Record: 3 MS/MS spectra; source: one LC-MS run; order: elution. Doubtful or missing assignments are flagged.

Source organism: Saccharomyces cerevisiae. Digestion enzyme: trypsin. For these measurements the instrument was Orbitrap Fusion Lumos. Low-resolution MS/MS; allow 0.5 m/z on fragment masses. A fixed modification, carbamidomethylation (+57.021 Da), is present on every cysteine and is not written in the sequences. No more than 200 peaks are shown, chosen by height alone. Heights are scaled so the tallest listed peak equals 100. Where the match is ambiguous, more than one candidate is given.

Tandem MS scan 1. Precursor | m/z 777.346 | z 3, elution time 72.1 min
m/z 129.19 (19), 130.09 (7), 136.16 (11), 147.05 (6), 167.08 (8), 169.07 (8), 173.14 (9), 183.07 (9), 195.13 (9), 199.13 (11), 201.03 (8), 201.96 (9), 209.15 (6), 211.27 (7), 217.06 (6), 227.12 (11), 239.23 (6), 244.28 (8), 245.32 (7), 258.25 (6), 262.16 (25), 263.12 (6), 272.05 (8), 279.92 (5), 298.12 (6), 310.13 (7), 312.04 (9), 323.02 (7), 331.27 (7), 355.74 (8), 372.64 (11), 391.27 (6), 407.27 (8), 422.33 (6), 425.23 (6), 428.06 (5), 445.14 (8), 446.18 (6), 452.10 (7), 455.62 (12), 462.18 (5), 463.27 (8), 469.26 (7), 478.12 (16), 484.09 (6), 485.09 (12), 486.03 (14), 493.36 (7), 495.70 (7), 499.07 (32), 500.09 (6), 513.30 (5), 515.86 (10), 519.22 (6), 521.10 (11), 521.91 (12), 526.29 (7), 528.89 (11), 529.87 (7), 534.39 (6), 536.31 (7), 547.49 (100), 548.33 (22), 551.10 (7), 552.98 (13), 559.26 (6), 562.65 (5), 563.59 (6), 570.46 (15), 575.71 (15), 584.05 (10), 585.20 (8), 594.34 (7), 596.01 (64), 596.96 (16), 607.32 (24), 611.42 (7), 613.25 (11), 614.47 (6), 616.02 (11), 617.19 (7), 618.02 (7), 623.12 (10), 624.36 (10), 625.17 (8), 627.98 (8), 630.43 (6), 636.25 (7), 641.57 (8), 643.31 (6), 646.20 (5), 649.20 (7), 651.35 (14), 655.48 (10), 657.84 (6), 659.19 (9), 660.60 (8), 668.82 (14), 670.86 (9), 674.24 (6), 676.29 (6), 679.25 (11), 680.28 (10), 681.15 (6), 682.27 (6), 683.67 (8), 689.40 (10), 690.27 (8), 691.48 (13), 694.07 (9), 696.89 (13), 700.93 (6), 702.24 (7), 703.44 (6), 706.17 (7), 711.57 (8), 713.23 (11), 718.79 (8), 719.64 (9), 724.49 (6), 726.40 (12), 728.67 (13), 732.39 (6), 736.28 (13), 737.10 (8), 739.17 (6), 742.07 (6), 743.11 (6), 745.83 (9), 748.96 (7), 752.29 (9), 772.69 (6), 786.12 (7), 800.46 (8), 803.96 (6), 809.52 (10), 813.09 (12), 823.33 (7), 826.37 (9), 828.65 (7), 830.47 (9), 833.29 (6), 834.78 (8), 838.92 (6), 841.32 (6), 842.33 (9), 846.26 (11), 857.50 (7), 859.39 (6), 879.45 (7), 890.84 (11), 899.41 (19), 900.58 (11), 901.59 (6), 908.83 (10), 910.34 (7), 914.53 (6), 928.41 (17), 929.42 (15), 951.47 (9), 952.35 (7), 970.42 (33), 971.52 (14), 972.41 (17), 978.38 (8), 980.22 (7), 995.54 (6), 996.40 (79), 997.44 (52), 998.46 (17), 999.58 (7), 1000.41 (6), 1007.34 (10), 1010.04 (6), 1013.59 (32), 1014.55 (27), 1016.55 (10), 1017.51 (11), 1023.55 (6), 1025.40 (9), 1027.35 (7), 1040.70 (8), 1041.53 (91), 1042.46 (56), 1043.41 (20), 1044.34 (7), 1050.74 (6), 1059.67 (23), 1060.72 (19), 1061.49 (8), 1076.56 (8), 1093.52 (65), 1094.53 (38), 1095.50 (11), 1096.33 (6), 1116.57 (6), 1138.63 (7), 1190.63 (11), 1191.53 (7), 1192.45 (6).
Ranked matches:
* ISESVRDNS(+79.97)APPPYEESESR with an M+1 precursor (75%)
* ISES(+79.97)VRDNSAPPPYEESESR with an M+1 precursor (20%)
From protein: Activator of C kinase protein 1 (ACK1, Q07622)
Location: 160-179
Observed mass: 2329.016 Da (M+1 peak)
Assigned peaks under the best match:
Y immonium	136.16
a2	173.14
y2	262.16
y3	391.27
y8^2	499.07
y9^2	547.49
b10^2	570.46
y10^2	596.01
y5	607.32
y6	736.28
y6 13C	737.10
b15-98^2	813.09
y7	899.41
y7 13C	900.58
y8	996.40
y8 13C	997.44
b10-98	1041.53
b10-98 13C	1042.46
y19-98^2	1059.67
y9	1093.52
y9 13C	1094.53
y10	1190.63
y10 13C	1191.53

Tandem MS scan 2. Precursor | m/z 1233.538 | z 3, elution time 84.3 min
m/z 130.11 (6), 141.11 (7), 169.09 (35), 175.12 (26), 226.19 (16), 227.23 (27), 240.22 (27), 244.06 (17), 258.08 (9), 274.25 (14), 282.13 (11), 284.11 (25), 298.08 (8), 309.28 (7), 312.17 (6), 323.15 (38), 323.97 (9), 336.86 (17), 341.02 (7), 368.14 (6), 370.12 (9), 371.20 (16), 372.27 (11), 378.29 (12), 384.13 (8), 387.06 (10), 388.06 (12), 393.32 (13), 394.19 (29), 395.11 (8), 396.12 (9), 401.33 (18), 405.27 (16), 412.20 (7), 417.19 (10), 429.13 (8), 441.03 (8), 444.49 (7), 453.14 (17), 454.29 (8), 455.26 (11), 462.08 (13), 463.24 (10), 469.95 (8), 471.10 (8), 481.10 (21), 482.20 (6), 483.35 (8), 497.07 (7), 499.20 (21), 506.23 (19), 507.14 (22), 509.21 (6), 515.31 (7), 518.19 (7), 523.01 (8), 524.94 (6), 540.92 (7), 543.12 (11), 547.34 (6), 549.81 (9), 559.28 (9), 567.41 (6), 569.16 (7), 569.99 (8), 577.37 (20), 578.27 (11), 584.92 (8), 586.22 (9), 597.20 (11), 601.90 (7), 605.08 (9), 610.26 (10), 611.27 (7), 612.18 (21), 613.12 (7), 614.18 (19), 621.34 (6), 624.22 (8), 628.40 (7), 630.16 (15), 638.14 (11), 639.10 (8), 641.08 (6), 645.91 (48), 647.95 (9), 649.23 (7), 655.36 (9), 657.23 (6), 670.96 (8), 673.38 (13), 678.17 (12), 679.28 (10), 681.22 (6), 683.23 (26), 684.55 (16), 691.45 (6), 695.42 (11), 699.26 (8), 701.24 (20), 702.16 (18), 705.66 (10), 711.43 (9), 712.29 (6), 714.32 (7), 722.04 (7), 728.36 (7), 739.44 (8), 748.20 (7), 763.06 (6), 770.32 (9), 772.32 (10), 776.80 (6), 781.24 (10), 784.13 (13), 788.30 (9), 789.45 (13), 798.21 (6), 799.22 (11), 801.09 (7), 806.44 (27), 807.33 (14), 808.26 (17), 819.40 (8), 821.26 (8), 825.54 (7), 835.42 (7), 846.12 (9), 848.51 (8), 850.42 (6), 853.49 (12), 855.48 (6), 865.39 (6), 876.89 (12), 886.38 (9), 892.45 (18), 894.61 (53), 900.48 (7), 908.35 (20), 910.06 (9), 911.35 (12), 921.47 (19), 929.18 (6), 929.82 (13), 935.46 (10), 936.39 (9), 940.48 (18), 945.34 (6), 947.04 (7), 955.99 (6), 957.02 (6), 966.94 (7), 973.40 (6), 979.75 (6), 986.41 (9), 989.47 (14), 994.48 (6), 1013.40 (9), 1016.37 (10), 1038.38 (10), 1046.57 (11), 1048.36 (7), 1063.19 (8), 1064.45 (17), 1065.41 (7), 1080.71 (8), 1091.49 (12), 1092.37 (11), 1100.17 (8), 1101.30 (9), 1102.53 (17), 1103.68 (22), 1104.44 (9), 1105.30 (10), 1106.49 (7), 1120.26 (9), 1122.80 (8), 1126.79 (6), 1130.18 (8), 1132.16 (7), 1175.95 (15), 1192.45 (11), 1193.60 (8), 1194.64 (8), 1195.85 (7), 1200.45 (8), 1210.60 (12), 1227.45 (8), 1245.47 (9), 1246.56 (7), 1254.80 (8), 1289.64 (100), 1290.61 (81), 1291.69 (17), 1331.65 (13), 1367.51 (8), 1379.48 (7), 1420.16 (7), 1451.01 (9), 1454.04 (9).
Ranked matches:
* ENSTEASPSTDAS(+79.97)AAPAATAPEGSQPQEEQTATTER with an M+1 precursor (30%)
* ENSTEASPSTDASAAPAAT(+79.97)APEGSQPQEEQTATTER with an M+1 precursor (20%)
* ENS(+79.97)TEASPSTDASAAPAATAPEGSQPQEEQTATTER with an M+1 precursor (15%)
* ENSTEAS(+79.97)PSTDASAAPAATAPEGSQPQEEQTATTER with an M+1 precursor (15%)
* none of these (20%)
Observed mass: 3697.592 Da (M+1 peak)
Assigned peaks under the best match:
y1	175.12
b2	244.06
y3	405.27
y4	506.23
y5-18	559.28
y5	577.37
y7-17	789.45
y7	806.44
y7 13C	807.33
b9-17	886.38
y16^2	894.61
y8	935.46
b10-18	986.41
y9	1064.45
y9 13C	1065.41
y21^2	1100.17
y24^2	1254.80
y11	1289.64
y11 13C	1290.61

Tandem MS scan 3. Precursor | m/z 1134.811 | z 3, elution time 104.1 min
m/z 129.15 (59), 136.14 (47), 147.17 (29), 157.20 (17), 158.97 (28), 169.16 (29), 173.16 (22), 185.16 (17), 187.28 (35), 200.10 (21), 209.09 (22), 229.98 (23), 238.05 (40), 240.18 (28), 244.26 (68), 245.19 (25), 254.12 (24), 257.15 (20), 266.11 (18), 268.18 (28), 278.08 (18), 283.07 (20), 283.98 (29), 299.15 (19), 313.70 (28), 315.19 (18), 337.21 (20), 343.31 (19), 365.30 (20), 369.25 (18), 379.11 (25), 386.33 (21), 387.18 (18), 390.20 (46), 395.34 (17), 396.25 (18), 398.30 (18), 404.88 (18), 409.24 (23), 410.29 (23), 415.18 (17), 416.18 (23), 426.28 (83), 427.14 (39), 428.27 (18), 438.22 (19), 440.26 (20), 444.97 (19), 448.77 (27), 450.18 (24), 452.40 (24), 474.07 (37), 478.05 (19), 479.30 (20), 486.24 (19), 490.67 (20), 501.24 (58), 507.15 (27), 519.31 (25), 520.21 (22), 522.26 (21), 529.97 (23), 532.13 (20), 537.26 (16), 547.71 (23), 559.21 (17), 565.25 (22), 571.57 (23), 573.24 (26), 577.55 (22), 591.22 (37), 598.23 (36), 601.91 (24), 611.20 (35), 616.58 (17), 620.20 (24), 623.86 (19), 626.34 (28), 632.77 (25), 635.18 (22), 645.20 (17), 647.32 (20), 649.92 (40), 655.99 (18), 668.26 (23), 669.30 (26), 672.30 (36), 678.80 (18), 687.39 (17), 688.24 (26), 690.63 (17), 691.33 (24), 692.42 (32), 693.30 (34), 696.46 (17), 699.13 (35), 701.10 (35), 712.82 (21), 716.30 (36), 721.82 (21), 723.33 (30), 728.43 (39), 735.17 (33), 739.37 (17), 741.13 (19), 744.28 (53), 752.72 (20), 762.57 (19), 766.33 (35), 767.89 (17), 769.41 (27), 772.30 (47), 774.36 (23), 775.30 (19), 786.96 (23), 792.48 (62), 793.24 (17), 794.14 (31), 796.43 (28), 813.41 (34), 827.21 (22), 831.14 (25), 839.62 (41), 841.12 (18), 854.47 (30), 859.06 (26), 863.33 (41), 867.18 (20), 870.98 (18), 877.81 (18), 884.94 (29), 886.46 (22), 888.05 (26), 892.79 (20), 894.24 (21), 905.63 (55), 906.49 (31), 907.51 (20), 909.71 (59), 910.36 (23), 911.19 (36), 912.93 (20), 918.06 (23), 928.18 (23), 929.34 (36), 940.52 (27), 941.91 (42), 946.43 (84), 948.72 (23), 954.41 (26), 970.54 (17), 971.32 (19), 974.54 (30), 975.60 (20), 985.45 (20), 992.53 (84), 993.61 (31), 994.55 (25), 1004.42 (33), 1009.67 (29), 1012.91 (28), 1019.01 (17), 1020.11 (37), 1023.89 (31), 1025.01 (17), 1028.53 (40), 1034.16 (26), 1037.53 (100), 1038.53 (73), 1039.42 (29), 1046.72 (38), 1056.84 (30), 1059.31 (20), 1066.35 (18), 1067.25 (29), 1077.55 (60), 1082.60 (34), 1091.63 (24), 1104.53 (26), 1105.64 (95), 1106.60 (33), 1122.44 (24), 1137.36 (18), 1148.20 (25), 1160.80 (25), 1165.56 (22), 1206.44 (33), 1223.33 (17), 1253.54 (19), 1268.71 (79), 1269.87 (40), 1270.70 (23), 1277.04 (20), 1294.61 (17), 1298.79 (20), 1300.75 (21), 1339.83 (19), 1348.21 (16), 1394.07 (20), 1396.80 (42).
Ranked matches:
* SSGSSNHDSSMYS(+79.97)DNSPANGAYLSLTTAENTR with an M+1 precursor (50%)
* SSGSSNHDSSMYSDNS(+79.97)PANGAYLSLTTAENTR with an M+1 precursor (40%)
From protein: Eisosome protein SEG1 (SEG1, Q04279)
Location: 587-618
Observed mass: 3401.411 Da (M+1 peak)
Assigned peaks under the best match:
Y immonium	136.14
a2	147.17
y1-18 or b2-18	157.20
y3	390.20
y4	519.31
y6	691.33
b8	772.30
y7	792.48
b16-98^2	813.41
y8	905.63
y8 13C	906.49
b17^2	911.19
y18^2	940.52
b10 or b18^2	946.43
b19-98^2	954.41
y9-18	974.54
y9-18 13C	975.60
y9	992.53
y9 13C	993.61
y28^3	1028.53
b11	1077.55
y10	1105.64
y10 13C	1106.60
y11	1268.71
y11 13C	1269.87
y12	1339.83
y13	1396.80